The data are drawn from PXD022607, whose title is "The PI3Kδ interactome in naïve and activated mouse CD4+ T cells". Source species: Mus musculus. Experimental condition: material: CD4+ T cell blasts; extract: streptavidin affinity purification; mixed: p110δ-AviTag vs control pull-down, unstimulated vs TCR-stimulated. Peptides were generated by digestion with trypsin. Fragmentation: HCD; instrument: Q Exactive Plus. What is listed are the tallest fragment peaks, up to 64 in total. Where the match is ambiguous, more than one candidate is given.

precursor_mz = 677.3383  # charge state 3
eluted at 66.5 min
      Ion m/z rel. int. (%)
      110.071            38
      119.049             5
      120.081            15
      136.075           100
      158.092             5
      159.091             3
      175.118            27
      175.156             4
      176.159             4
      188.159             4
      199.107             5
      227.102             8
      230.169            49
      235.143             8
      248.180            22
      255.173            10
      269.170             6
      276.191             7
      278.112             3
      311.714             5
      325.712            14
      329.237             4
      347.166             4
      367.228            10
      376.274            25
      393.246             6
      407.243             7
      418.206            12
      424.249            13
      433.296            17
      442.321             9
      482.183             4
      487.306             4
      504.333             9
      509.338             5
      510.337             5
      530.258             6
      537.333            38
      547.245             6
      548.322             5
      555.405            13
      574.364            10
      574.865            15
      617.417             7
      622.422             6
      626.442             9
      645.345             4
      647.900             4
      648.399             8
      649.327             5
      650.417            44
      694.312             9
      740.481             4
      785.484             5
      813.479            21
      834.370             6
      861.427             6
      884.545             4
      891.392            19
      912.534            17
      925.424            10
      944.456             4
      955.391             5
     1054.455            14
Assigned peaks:
175.118	y1 +R
347.166	y3 +GD
418.206	y4 +A
547.245	y5 +E
694.312	y6 +F
955.391	y9 +GGM[+15.9949]
367.228	b1 +[+229.1629]-H
424.249	b2 +G
537.333	b3 +L
269.170	b3++
650.417	b4 +L
325.712	b4++
813.479	b5 +Y
407.243	b5++
158.092	y1-NH3
834.370	y8-CH4SO
891.392	y9-CH4SO
1054.455	y10-CH4SO
509.338	a3
622.422	a4
785.484	a5
278.112	int. YGG
110.071	imm. H
120.081	imm. F
136.075	imm. Y
230.169	whole tag
Candidate sequences:
1. [+229.1629]-HGLLYVYGGM[+15.9949]FEAGDR (0.99)
Modified residues: a TMT 6/10/11-plex tag on the N-terminus and oxidation on M10
Elemental formula: C89[13C]4H137N22[15N]O26S
Theoretical neutral mass: 2028.9930 Da
Explained intensity: 62%
Bond coverage: 11 of 15
Protein match: Kelch domain-containing protein 4 (Klhdc4, Q921I2)
Location: 441-456